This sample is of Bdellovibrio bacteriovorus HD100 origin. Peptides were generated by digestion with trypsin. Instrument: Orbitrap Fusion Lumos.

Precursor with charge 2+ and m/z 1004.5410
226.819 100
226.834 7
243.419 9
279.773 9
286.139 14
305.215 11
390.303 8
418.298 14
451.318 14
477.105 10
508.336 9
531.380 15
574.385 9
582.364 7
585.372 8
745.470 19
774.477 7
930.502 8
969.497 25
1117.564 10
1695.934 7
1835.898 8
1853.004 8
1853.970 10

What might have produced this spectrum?
1. (tmtpro)-ILVDSMDNFSMK(tmtpro), 0.99

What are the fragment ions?
cleaved tag 305.22; a1 390.30; b1 418.30; y1 451.32; b2 531.38; y2 582.36; b4 745.47; y5 930.50

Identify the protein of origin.
ABC-type maltose transport, ATP binding protein (malK, Q6MNM2), residues 311 to 322.